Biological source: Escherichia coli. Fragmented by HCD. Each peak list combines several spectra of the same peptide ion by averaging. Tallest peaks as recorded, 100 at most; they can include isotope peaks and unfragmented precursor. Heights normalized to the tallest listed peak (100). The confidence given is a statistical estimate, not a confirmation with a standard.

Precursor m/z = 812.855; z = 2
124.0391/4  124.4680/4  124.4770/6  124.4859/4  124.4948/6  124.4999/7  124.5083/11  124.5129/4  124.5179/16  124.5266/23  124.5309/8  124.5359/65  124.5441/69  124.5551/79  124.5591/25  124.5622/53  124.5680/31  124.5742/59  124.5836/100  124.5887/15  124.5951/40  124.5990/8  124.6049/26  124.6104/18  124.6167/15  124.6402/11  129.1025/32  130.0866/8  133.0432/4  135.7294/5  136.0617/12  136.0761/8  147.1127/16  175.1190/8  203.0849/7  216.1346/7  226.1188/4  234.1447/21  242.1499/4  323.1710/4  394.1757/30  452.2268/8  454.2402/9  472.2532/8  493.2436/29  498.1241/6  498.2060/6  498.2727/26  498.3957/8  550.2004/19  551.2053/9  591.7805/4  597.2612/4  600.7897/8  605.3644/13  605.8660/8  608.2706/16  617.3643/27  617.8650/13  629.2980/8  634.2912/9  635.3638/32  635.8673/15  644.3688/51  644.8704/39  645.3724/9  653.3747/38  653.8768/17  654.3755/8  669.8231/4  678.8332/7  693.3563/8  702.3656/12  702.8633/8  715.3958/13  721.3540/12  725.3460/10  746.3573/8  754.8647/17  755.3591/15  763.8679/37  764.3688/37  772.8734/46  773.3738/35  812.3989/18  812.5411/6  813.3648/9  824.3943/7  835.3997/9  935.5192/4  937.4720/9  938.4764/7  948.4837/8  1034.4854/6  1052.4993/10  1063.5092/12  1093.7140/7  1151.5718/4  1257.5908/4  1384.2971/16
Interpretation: S[Phospho]TVGHDLNLDVC[Carbamidomethyl]SK
Assignment confidence: 0.95
Close rivals: ST[Phospho]VGHDLNLDVC[Carbamidomethyl]SK 0.05
Modified residues: phosphorylation on S1 and carbamidomethylation on C12
Calculated monoisotopic mass: 1623.6964 Da
Share of listed intensity explained: 18%
Bonds covered: 12 of 13
Organism: Escherichia coli
Residues whose order the peaks leave open: S1-T2
What each peak is, taking the likeliest candidate:
- y1, 147.1127
- y2, 234.1447
- y3, 394.1757
- y4, 493.2436
- y5, 608.2706
- y6, 721.3540
- y7, 835.3997
- y8, 948.4837
- y9, 1063.5092
- y10++, 600.7897
- y11, 1257.5908
- y11++, 629.2980
- y12++, 678.8332
- y1-H2O, 129.1025
- y1-NH3, 130.0866
- y2-H2O, 216.1346
- y10-H2O++, 591.7805
- y12-H2O++, 669.8231
- b10-H3PO4, 1034.4854
- p-H3PO4++, 763.8679
- immonium C(cam), 133.0432
- p-H3PO4++ isotope, 764.3688